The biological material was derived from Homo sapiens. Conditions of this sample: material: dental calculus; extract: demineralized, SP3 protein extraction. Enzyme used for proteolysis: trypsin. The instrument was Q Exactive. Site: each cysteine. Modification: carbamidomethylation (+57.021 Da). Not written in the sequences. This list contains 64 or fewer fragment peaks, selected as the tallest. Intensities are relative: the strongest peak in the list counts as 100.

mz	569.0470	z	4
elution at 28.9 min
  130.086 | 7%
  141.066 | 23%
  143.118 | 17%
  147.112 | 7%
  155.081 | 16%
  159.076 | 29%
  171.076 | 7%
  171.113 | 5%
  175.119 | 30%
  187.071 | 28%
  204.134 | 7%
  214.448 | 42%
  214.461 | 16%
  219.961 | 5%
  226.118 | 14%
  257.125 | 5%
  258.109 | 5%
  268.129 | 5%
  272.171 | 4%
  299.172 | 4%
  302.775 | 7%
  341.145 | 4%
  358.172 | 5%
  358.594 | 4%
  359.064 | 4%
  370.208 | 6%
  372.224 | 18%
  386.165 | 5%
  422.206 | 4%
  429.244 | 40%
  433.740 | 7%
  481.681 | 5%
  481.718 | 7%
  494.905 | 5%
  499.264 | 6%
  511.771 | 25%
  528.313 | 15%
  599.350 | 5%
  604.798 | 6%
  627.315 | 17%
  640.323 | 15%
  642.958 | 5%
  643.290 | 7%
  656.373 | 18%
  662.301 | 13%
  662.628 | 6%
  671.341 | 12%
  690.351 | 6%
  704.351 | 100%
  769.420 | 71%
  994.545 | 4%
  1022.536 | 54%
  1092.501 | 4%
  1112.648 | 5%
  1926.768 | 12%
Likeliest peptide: GAAGEP[Oxidation]GKAGERGVPGPP[Oxidation]GAVGPAGK, 35%
Marked peaks:
  130.086 y1-NH3
  143.118 int. AV-CO
  147.112 y1
  155.081 int. PG
  159.076 int. GE-CO
  171.076 int. P[Oxidation]G
  171.113 int. AV
  187.071 int. GE
  204.134 y2
  226.118 int. GPA
  257.125 b4
  258.109 int. AGE
  268.129 int. GPP[Oxidation]
  299.172 int. P[Oxidation]GK
  358.172 a5
  370.208 int. P[Oxidation]GKA
  372.224 y4
  386.165 b5
  422.206 int. PGPP[Oxidation]G
  429.244 y5
  433.740 y10^2
  528.313 y6
  599.350 y7
  627.315 b14^2
  656.373 y8
  704.351 b16^2
  769.420 y9